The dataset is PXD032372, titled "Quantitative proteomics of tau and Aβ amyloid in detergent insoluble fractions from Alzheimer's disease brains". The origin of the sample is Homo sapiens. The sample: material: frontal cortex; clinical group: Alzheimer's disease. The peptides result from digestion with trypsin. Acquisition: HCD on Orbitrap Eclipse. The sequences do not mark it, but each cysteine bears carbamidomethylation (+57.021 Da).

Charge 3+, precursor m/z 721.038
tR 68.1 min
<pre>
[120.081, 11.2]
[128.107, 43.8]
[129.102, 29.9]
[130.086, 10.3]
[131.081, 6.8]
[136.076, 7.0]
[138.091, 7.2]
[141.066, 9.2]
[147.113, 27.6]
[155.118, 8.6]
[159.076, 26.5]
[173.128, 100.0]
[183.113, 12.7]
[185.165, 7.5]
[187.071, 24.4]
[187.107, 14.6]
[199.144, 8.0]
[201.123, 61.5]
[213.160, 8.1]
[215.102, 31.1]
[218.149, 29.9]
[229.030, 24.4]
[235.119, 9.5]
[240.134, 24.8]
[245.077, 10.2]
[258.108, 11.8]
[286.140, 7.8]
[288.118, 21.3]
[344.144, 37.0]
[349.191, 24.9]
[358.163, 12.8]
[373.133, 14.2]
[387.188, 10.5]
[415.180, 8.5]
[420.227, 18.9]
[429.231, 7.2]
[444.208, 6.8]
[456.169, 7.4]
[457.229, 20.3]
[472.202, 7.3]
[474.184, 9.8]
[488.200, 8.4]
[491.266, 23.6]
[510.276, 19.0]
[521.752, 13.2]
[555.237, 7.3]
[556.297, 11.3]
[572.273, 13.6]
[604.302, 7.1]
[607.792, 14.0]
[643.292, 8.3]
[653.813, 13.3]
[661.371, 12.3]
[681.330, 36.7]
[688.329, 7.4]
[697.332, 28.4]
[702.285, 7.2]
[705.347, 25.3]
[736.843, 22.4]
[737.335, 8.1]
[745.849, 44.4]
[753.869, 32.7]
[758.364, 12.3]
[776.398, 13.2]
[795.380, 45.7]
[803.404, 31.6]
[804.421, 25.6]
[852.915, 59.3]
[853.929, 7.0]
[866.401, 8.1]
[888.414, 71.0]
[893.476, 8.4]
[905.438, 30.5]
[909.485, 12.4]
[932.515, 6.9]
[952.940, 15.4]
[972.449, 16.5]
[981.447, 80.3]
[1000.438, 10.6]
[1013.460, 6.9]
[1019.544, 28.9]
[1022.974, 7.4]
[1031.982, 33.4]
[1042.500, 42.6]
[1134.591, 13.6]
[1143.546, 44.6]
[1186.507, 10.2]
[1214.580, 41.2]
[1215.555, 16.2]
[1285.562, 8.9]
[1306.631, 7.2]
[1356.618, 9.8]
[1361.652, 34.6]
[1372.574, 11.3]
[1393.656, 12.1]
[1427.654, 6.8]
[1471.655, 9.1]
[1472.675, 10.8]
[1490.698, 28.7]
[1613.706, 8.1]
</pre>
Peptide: VDEIVVLSGDNSKVTSEVNR selected as M+1 [90%]
PTMs: none
Monoisotopic mass: 2159.1070 Da
Matched intensity: 12%
Backbone bonds with an ion: 9 of 19
Precursor neutral mass: 2160.092 Da (M+1 peak)
Annotation: 187.107 [a2], 215.102 [b2], 344.144 [b3], 429.231 [a4], 457.229 [b4], 510.276 [y9^2], 556.297 [b5], 604.302 [y5], 688.329 [y6-17], 705.347 [y6], 804.421 [y7], 932.515 [y8], 1019.544 [y9]
Further peaks fit a co-eluting peptide: VTGEADVEFATHEDAVAAMAK (3+, m/z 721.34): 147.113 [y1], 201.123 [b2], 218.149 [y2], 349.191 [y3], 387.188 [b4], 420.227 [y4], 491.266 [y5], 661.371 [y7], 776.398 [y8], 905.438 [y9], 1042.500 [y10], 1143.546 [y11], 1214.580 [y12], 1361.652 [y13], 1490.698 [y14]